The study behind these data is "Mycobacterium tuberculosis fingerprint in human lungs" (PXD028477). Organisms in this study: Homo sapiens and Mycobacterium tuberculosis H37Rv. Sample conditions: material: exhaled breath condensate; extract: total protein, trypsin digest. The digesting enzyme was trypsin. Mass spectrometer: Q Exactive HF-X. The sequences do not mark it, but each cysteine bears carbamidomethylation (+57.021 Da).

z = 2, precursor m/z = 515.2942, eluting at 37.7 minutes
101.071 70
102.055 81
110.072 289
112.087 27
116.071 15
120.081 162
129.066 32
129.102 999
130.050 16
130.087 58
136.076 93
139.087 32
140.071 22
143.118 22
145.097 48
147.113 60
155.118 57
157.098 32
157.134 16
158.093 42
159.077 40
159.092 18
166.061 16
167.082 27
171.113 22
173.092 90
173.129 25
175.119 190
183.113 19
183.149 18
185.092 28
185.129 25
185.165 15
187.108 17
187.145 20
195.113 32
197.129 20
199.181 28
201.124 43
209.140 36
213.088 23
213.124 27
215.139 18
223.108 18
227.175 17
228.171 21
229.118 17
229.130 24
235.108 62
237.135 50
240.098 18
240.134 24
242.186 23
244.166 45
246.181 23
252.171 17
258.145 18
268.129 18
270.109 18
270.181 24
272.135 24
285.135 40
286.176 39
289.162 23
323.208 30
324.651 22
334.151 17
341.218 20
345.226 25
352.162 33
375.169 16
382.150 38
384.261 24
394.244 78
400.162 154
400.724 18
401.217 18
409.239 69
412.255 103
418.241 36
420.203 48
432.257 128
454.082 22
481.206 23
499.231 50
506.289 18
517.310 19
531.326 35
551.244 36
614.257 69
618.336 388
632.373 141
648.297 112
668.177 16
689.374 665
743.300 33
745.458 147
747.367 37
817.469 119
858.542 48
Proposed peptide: (+27.99)-ALKAWSVAR
P(correct): 85%
PTMs: formylation on the N-terminus
Elemental formula: C47H76N14O12
Monoisotopic mass: 1028.5767 Da
Mass error: -2.8 ppm
Backbone bonds with an ion: 6 of 8
Protein match: Albumin (ALB, P02769)
Species: Bos taurus
Stretches of unproven order: A1-L2, V7-A8
Fragment matches: [(689.374, "y6"), (618.336, "y5"), (175.119, "y1"), (432.257, "y4"), (817.469, "y7"), (412.255, "b4"), (394.244, "b4-H2O"), (409.239, "y7(2+)"), (158.093, "y1-NH3"), (195.113, "b2-H2O"), (323.208, "b3-H2O"), (213.124, "b2"), (112.087, "immonium R-NH3"), (345.226, "y3"), (185.129, "a2"), (240.134, "internal SVA-H2O"), (384.261, "a4"), (229.130, "y2-NH3"), (341.218, "b3"), (506.289, "precursor-H2O(2+)"), (258.145, "internal SVA"), (159.092, "immonium W"), (400.724, "y7-NH3(2+)")]